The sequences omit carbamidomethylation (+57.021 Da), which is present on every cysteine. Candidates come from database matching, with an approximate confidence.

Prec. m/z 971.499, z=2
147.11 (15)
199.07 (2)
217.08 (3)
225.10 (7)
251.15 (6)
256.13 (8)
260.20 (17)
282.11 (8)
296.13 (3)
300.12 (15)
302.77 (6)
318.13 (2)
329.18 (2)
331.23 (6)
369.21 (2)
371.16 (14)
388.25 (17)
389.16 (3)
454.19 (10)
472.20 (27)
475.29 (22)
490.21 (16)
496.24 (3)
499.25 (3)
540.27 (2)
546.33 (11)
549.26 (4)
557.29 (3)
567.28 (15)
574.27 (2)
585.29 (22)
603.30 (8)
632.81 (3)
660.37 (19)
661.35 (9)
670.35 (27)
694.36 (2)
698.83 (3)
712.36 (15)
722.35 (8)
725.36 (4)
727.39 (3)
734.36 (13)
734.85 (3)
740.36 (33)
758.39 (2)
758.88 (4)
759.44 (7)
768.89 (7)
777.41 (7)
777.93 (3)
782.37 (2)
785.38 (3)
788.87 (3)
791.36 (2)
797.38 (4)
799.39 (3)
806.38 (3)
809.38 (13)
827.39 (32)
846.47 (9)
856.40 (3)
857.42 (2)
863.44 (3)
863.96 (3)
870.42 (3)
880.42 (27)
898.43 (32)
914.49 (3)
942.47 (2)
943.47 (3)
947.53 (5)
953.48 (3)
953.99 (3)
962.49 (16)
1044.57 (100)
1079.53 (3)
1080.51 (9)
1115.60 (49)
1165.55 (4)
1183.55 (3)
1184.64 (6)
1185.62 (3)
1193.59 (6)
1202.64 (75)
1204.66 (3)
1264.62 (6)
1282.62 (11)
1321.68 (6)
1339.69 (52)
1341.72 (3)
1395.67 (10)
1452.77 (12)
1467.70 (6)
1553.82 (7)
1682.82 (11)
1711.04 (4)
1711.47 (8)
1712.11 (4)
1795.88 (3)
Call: DTTATLHSAPTSVNASGAIK
Confidence: confident
Chemical formula: C81H136N24O31 | Calculated mass: 1940.9803 Da | Explained intensity: 84% | Cleavages seen: 18 of 19 | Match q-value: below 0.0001 | Protein: Mitoferrin (mfrn, Q9VAY3) | Residues: 327-346 | Organism: Drosophila melanogaster | Residues whose order the peaks leave open: D1-T2
Ion assignments:
y1	147.11
b2-H2O	199.07
b2	217.08
int(HS)	225.10
int(LH)	251.15
int(SAP)	256.13
y2	260.20
int(HSA)	296.13
b3-H2O	300.12
b3	318.13
int(SGAI)	329.18
y3	331.23
b4-H2O	371.16
y4	388.25
b4	389.16
b5-H2O	472.20
y5	475.29
b5	490.21
int(PTSVN)	499.25
y6	546.33
b6-H2O	585.29
b6	603.30
b13-H2O(2+)	632.81
y7	660.37
y14-H2O(2+)	661.35
y14(2+)	670.35
b14(2+)	698.83
a7	712.36
b7-H2O	722.35
b15-H2O(2+)	725.36
b15(2+)	734.36
b7	740.36
y8	759.44
y16(2+)	777.41
b17-H2O(2+)	797.38
a8	799.39
b17(2+)	806.38
b8-H2O	809.38
b8	827.39
y9	846.47
b9-H2O	880.42
b9	898.43
y10	947.53
p-H2O(2+)	962.49
y11	1044.57
y12	1115.60
b12-H2O	1165.55
b12	1183.55
y13-H2O	1184.64
y13-NH3	1185.62
y13	1202.64
b13-H2O	1264.62
b13	1282.62
y14-H2O	1321.68
y14	1339.69
y15	1452.77
b15	1467.70
y16	1553.82
b18	1682.82
b19	1795.88

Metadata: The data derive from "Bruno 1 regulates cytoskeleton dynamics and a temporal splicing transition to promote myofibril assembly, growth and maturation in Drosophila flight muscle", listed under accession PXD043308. The analysed material came from Drosophila melanogaster. The sample: material: flight muscle. Cleavage enzyme: trypsin. Fragmentation by HCD; spectra measured on Q Exactive HF.